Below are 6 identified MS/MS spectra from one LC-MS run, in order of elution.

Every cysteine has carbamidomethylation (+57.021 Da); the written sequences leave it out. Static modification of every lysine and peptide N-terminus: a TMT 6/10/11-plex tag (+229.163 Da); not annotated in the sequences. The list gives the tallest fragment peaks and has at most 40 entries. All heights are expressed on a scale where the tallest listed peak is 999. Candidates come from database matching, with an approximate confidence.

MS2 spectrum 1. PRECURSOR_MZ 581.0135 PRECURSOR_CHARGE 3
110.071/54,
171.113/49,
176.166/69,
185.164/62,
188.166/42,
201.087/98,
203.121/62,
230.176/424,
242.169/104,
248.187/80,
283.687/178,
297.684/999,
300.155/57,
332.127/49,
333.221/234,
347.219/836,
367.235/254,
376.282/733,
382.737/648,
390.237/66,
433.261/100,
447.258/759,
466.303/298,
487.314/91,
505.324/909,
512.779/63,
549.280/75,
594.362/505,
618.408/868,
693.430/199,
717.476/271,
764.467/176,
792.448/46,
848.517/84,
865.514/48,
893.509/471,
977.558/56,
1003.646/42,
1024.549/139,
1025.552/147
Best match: HVQVAEMVIEK - 99%
Error: +10.2 ppm
Species: Escherichia coli
Peak annotations: 110.071: immonium H | 171.113: int. VA | 201.087: int. AE | 297.684: b3^2 | 300.155: int. VAE | 332.127: int. AEM | 347.219: b4^2 | 367.235: b1 | 376.282: y1 | 382.737: b5^2 | 447.258: b6^2 | 466.303: b2 | 487.314: y2-H2O | 505.324: y2 | 512.779: b7^2 | 594.362: b3 | 618.408: y3 | 693.430: b4 | 717.476: y4 | 764.467: b5 | 848.517: y5 | 865.514: a6 | 893.509: b6 | 977.558: y6 | 1024.549: b7 | 1025.552: b7 iso1

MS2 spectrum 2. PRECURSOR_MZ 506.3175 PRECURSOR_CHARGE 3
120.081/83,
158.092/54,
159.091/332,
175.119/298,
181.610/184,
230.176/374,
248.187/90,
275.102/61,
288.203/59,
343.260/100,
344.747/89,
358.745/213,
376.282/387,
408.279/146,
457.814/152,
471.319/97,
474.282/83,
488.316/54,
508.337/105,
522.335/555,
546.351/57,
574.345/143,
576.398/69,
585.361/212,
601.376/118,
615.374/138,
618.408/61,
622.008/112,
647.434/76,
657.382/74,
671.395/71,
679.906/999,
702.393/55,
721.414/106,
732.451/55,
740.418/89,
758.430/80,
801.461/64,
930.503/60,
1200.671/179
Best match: KEVVEWLR - 99%
Error: +8.4 ppm
Species: Escherichia coli
Peak annotations: 158.092: y1-NH3 | 159.091: immonium W | 175.119: y1 | 288.203: y2 | 474.282: y3 | 522.335: b5^2 | 615.374: b6^2 | 702.393: y5 | 801.461: y6 | 930.503: y7

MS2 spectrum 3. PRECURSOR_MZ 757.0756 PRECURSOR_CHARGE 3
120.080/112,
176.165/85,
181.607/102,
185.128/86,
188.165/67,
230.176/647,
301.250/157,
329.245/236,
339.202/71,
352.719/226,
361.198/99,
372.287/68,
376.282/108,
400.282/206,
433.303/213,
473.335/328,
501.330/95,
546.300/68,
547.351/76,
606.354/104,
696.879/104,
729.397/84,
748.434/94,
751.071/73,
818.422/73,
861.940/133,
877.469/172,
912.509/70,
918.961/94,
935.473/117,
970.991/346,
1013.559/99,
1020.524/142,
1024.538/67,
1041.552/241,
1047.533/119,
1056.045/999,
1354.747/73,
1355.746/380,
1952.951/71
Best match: VAFSGGEFQLNADRDGK - 99%
Error: +6.4 ppm
Species: Escherichia coli
Peak annotations: 120.080: immonium F | 301.250: a1 | 329.245: b1 | 352.719: y4^2 | 372.287: a2 | 376.282: y1 | 400.282: b2 | 433.303: y2 | 547.351: b3 | 696.879: y10^2 | 748.434: b6 | 751.071: parent-H2O^3 | 818.422: y13^2 | 861.940: y14^2 | 877.469: b7 | 918.961: b15^2 | 935.473: y15^2 | 970.991: y16^2 | 1024.538: b8

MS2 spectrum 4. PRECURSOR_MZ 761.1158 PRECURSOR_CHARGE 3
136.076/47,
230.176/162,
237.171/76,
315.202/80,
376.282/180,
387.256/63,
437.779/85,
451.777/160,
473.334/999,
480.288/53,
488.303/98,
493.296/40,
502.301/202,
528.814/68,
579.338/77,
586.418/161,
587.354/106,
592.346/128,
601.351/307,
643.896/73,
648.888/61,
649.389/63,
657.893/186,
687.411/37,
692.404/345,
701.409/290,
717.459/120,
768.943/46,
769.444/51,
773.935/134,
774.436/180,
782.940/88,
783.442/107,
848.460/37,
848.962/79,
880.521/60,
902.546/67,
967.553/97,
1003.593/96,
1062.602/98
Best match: KGEETPTLSYMLPK - 99%
Error: +10.9 ppm
Species: Escherichia coli
Peak annotations: 136.076: immonium Y | 237.171: y2^2 | 376.282: y1 | 387.256: b3^2 | 451.777: b4^2 | 473.334: y2 | 493.296: b5-H2O^2 | 502.301: b5^2 | 586.418: y3 | 592.346: b7-H2O^2 | 601.351: b7^2 | 648.888: b8-H2O^2 | 649.389: b8-NH3^2 | 657.893: b8^2 | 692.404: b9-H2O^2 | 701.409: b9^2 | 717.459: y4 | 773.935: b10-H2O^2 | 774.436: b10-NH3^2 | 782.940: b10^2 | 783.442: b10^2 iso1 | 848.460: b11^2 | 880.521: y5 | 902.546: b4 | 967.553: y6 | 1003.593: b5

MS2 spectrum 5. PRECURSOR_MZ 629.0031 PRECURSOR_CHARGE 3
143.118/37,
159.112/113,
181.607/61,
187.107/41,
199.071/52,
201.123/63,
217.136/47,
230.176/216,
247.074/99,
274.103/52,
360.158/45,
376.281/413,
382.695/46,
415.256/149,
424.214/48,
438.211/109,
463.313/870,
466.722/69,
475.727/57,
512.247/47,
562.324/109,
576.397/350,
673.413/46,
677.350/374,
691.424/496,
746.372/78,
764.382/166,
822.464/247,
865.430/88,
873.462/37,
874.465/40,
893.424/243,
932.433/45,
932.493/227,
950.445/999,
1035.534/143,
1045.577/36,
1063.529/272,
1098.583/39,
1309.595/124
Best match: GQFDSEGLMDLSK - 99%
Error: +9.0 ppm
Species: Escherichia coli
Peak annotations: 201.123: int. LS | 247.074: int. MD | 274.103: int. SEG | 376.281: y1 | 415.256: b2 | 463.313: y2 | 562.324: b3 | 576.397: y3 | 673.413: y4-H2O | 677.350: b4 | 691.424: y4 | 746.372: b5-H2O | 764.382: b5 | 822.464: y5 | 865.430: a6 | 893.424: b6 | 932.433: b7-H2O | 950.445: b7 | 1035.534: a8 | 1063.529: b8 | 1309.595: b10

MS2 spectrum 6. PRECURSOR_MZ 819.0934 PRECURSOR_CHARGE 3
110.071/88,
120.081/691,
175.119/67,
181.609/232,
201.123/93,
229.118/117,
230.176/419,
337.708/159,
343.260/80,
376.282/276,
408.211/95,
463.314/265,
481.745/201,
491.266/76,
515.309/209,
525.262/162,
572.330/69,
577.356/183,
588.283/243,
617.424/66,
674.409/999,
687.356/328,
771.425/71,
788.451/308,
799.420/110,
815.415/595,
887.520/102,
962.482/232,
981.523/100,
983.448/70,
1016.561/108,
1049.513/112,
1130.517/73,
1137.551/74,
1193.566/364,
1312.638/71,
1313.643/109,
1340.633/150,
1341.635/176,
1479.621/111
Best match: IGDGDQFSSGFVEVNPNSK - 99%
Error: +6.1 ppm
Species: Escherichia coli
Peak annotations: 120.081: immonium F | 201.123: int. VE-CO | 229.118: int. VE | 337.708: y4^2 | 343.260: b1 | 376.282: y1 | 463.314: y2 | 515.309: b3 | 572.330: b4 | 577.356: y3 | 674.409: y4 | 687.356: b5 | 771.425: y5-NH3 | 788.451: y5 | 815.415: b6 | 887.520: y6 | 962.482: b7 | 1016.561: y7 | 1049.513: b8 | 1193.566: b10 | 1340.633: b11 | 1341.635: b11 iso1

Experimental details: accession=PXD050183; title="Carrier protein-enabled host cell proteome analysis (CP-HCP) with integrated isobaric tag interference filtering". The biological source of the sample is Escherichia coli. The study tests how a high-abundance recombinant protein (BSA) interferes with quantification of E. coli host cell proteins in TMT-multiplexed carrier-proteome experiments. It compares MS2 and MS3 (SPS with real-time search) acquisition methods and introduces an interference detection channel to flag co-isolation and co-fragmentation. Sample details: strain: DH5-alpha; material: cell lysate digest; medium: LB broth. Enzyme: trypsin. Which instrument and fragmentation? Orbitrap Fusion and HCD.